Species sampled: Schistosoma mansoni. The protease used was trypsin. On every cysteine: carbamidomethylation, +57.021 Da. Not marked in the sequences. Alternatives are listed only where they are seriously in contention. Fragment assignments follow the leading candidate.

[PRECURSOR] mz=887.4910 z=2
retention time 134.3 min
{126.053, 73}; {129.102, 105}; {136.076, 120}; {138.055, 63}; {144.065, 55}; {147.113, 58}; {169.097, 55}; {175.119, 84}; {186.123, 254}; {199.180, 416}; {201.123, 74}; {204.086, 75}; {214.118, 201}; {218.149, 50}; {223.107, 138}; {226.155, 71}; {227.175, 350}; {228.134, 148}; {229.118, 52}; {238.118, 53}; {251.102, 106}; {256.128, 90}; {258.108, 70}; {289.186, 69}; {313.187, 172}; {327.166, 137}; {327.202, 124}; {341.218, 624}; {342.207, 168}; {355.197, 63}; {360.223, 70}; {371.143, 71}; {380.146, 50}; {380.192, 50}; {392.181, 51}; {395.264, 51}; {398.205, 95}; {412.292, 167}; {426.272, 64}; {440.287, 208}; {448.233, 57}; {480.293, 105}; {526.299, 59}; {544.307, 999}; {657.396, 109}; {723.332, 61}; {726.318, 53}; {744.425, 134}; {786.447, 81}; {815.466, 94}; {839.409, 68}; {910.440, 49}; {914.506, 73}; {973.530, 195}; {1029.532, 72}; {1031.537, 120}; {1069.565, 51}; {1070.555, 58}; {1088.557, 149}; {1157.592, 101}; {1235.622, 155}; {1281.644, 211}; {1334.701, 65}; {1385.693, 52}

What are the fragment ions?
y1-18 129.102
y1 147.113
int(NV-28) 186.123
a2 199.180
y2-17 201.123
int(NV) 214.118
y2 218.149
b2 227.175
int(IN) 228.134
int(PSA-18) 238.118
int(PSA) 256.128
y3 289.186
int(NVV) 313.187
int(PSAA) 327.166
int(INV) 327.202
b3 341.218
y4 360.223
int(PSAAA) 398.205
a4 412.292
int(INVV) 426.272
b4 440.287
y6-18 526.299
y6 544.307
y7 657.396
y8 744.425
y9 815.466
y11 973.530
y12-18 1070.555
y12 1088.557
y13 1235.622
y14 1334.701

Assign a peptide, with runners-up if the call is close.
LINVVFDGTASLPSAAAK
Reliability: 99%

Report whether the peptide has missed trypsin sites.
None.

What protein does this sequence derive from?
Calponin (G4LUS0), residues 62 to 79 (shared; other genes: 1).

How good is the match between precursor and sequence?
The deviation from the calculated m/z of 887.4909 is +0.1 ppm.

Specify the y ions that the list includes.
y1, y2, y3, y4, y6, y7, y8, y9, y11, y12, y13 and y14.